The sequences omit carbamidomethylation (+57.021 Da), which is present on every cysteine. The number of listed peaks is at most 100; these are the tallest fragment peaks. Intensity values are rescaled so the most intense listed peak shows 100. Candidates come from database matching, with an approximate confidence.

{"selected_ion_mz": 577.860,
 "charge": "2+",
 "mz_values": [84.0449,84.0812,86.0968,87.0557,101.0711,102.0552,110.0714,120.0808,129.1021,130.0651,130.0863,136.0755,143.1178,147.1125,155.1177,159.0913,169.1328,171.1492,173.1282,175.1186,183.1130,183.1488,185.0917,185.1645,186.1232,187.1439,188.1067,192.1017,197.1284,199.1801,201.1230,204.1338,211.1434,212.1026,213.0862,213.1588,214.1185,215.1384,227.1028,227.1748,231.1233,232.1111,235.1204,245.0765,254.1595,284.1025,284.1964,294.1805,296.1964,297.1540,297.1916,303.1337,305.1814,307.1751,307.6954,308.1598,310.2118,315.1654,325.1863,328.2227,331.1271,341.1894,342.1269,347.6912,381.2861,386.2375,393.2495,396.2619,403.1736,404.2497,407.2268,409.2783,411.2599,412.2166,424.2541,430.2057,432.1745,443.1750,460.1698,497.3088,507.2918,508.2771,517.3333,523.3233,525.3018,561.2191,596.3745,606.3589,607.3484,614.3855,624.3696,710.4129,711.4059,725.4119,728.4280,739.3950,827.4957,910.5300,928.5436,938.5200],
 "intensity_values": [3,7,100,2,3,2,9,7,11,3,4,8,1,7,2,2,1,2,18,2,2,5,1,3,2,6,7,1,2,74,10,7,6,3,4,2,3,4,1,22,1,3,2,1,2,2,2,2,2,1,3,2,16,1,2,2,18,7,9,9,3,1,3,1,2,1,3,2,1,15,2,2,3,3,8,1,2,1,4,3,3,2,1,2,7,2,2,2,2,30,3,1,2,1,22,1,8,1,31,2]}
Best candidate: LITVNPIVTGK (prob. 99%)
Elemental formula: C53H95N13O15; Calculated mass: 1153.7071 Da; Share of listed intensity explained: 78%; Bonds covered: 9 of 10; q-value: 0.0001; Neutral mass: 1153.705 Da
Ion assignments: K-NH3 immonium (84.0812), L/I immonium (86.0968), N immonium (87.0557), y1-H2O+ (129.1021), y1-NH3+ (130.0863), y1+ (147.1125), internal-TV-CO (173.1282), internal-TV-H2O (183.1130), internal-PI-CO (183.1488), internal-IV-CO (185.1645), y2-H2O+ (186.1232), internal-IT-CO (187.1439), internal-IT-H2O (197.1284), a2+ (199.1801), internal-TV (201.1230), y2+ (204.1338), internal-PI (211.1434), internal-NP (212.1026), internal-IV (213.1588), internal-VN (214.1185), internal-IT (215.1384), b2+ (227.1748), internal-TVN-H2O (297.1540), y3+ (305.1814), y6++ (307.6954), b3-H2O+ (310.2118), internal-TVN (315.1654), internal-NPI (325.1863), b3+ (328.2227), y4-H2O+ (386.2375), y4+ (404.2497), b4-H2O+ (409.2783), internal-PIVT (411.2599), internal-TVNP (412.2166), internal-VNPI (424.2541), y5+ (517.3333), b5-H2O+ (523.3233), y6-H2O+ (596.3745), y6+ (614.3855), y7-H2O+ (710.4129), y7-NH3+ (711.4059), y7+ (728.4280), y8+ (827.4957), y9-H2O+ (910.5300), y9+ (928.5436)

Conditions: The study covers Aedes aegypti and Dengue virus. Cleaved with trypsin.